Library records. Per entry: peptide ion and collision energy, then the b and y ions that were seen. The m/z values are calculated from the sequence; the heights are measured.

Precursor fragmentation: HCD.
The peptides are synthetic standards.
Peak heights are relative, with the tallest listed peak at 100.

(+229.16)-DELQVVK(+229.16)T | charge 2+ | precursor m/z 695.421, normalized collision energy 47
- 715.3824 : 100 "b4"
- 474.2397 : 84 "b2"
- 587.3238 : 53 "b3"
- 345.1971 : 50 "b1"
- 814.4508 : 22 "b5"
- 477.3234 : 17 "y2"
- 576.3918 : 12 "y3"
- 913.5192 : 7 "b6"
- 675.4603 : 6 "y4"
- 803.5188 : 2 "y5"
- 916.6029 : 1 "y6"
- 1045.6455 : 1 "y7"

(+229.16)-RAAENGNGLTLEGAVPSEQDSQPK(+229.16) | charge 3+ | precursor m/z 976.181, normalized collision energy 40
- 473.3285 : 100 "y2"
- 607.3279 : 47 "b10++"
- 756.9020 : 40 "b13++"
- 500.2621 : 24 "b8++"
- 556.8041 : 24 "b9++"
- 728.3913 : 24 "b12++"
- 688.4191 : 20 "y4"
- 1244.6320 : 19 "y9"
- 663.8700 : 16 "b11++"
- 376.2757 : 15 "y1"
- 803.4460 : 12 "y5"
- 999.5169 : 12 "b8"
- 792.4206 : 10 "b14++"
- 471.7514 : 8 "b7++"
- 1112.6010 : 8 "b9"
- 1213.6487 : 7 "b10"
- 942.4955 : 6 "b7"
- 931.5046 : 5 "y6"
- 1583.8339 : 5 "b14"
- 386.2713 : 4 "b1"
- 601.3871 : 4 "y3"
- 657.3881 : 4 "b4"
- 828.4525 : 4 "b6"
- 1147.5792 : 4 "y8"
- 1060.5472 : 3 "y7"
- 1227.6066 : 3 "b22++"
- 1455.7753 : 3 "b12"
- 1512.7968 : 3 "b13"
- 329.1977 : 2 "b4++"
- 771.4311 : 2 "b5"
- 1343.7004 : 2 "y10"
- 1682.9023 : 2 "b15"
- 237.1679 : 1 "y2++"
- 386.2192 : 1 "b5++"
- 414.7299 : 1 "b6++"

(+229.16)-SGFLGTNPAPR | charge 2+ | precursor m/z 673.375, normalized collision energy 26
- 906.4882 : 100 "b7"
- 1074.5781 : 70 "b9"
- 440.2616 : 44 "y4"
- 1029.5476 : 42 "y10"
- 521.2921 : 37 "b3"
- 712.3737 : 35 "y7"
- 634.3762 : 33 "b4"
- 317.2022 : 31 "b1"
- 825.4577 : 31 "y8"
- 272.1717 : 29 "y2"
- 792.4453 : 21 "b6"
- 175.1190 : 18 "y1"
- 374.2237 : 18 "b2"
- 655.3522 : 13 "y6"
- 972.5261 : 13 "y9"
- 691.3976 : 10 "b5"
- 1171.6309 : 7 "b10"
- 554.3045 : 6 "y5"
- 1003.5410 : 6 "b8"

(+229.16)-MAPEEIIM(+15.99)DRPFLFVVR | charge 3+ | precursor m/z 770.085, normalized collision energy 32
- 517.3189 : 100 "y8++"
- 175.1190 : 67 "y1"
- 877.5294 : 50 "y7"
- 787.3857 : 33 "b5"
- 432.2478 : 17 "b2"
- 968.4991 : 17 "b14++"
- 1018.0333 : 17 "b15++"
- 1067.5675 : 17 "b16++"

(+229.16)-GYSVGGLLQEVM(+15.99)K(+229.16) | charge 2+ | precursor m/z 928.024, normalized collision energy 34
- 376.2757 : 100 "y1"
- 537.2870 : 82 "b3"
- 636.3555 : 76 "b4"
- 450.2550 : 71 "b2"
- 863.4824 : 71 "b7"
- 287.1917 : 47 "b1"
- 750.3984 : 41 "b6"
- 976.5665 : 41 "b8"
- 1105.6488 : 41 "y7"
- 523.3112 : 29 "y2"
- 693.3769 : 29 "b5"
- 622.3796 : 24 "y3"
- 1104.6251 : 24 "b9"
- 1233.6677 : 24 "b10"
- 879.4807 : 18 "y5"
- 1332.7361 : 18 "b11"
- 992.5648 : 12 "y6"
- 1219.6918 : 12 "y9"
- 1162.6703 : 6 "y8"

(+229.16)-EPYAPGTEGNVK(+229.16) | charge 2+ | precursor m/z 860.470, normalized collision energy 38
- 359.2128 : 100 "b1"
- 1030.5730 : 55 "y8"
- 376.2757 : 40 "y1"
- 690.3660 : 35 "b4"
- 619.3289 : 34 "b3"
- 646.4086 : 24 "y4"
- 515.7902 : 15 "y8++"
- 456.2656 : 14 "b2"
- 475.3441 : 14 "y2"
- 1361.7262 : 14 "y11"
- 1101.6101 : 10 "y9"
- 775.4511 : 9 "y5"
- 933.5203 : 9 "y7"
- 589.3871 : 7 "y3"
- 876.4988 : 6 "y6"
- 551.3087 : 3 "y9++"
- 1245.5948 : 3 "b10"
- 681.3668 : 2 "y11++"
- 945.4879 : 2 "b7"
- 1074.5305 : 2 "b8"
- 1264.6735 : 2 "y10"
- 1344.6633 : 2 "b11"
- 844.4402 : 1 "b6"

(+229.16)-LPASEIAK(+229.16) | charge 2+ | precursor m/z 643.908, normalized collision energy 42
- 343.2543 : 100 "b1"
- 944.5614 : 85 "y7"
- 447.3128 : 55 "y2"
- 376.2757 : 43 "y1"
- 560.3969 : 25 "y3"
- 776.4716 : 23 "y5"
- 727.4188 : 18 "b5"
- 847.5087 : 16 "y6"
- 689.4395 : 11 "y4"
- 840.5028 : 8 "b6"
- 598.3762 : 7 "b4"
- 511.3441 : 6 "b3"
- 440.3070 : 5 "b2"
- 911.5400 : 4 "b7"

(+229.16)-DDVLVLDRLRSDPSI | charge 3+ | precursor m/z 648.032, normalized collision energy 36
- 672.3766 : 100 "b4"
- 460.2241 : 83 "b2"
- 559.2925 : 83 "b3"
- 316.1867 : 67 "y3"
- 472.2696 : 67 "y8++"
- 771.4450 : 50 "b5"
- 813.9543 : 33 "b12++"
- 999.5560 : 33 "b7"
- 132.1019 : 17 "y1"
- 345.1971 : 17 "b1"
- 578.3322 : 17 "b8++"
- 741.9355 : 17 "y13++"

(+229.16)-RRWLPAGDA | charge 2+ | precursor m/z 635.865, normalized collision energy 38
- 591.3407 : 100 "b8++"
- 430.1932 : 17 "y5"
- 533.8272 : 7 "b7++"
- 421.2715 : 6 "b4++"
- 386.2713 : 4 "b1"
- 505.3165 : 3 "b6++"
- 885.4577 : 3 "y8"
- 205.0819 : 2 "y2"
- 333.1405 : 2 "y4"
- 469.7979 : 2 "b5++"
- 841.5358 : 2 "b4"

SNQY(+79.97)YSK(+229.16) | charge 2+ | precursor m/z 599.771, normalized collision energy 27
- 626.3711 : 100 "y3"
- 499.2333 : 98 "y5++"
- 463.3078 : 81 "y2"
- 869.4008 : 57 "y4"
- 573.1705 : 43 "b4"
- 376.2757 : 34 "y1"
- 330.1408 : 21 "b3"
- 202.0822 : 18 "b2"
- 556.2548 : 13 "y6++"
- 736.2338 : 8 "b5"
- 997.4594 : 3 "y5"

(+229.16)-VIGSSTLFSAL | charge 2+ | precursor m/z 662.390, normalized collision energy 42
- 774.4559 : 100 "b6"
- 673.4082 : 44 "b5"
- 329.2386 : 37 "b1"
- 586.3762 : 32 "b4"
- 887.5400 : 28 "b7"
- 442.3227 : 24 "b2"
- 499.3441 : 24 "b3"
- 132.1019 : 17 "y1"
- 203.1390 : 15 "y2"
- 1034.6084 : 3 "b8"
- 290.1711 : 2 "y3"

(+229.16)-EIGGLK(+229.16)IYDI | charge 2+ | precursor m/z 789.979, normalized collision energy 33
- 724.4317 : 100 "b9++"
- 359.2128 : 28 "b1"
- 585.3865 : 26 "b7++"
- 666.9182 : 26 "b8++"
- 528.8445 : 22 "b6++"
- 472.2969 : 14 "b2"
- 1107.6611 : 10 "y8"
- 1220.7452 : 7 "y9"
- 699.4238 : 5 "b5"
- 880.5341 : 4 "y5"
- 586.3398 : 3 "b4"
- 1050.6396 : 2 "y7"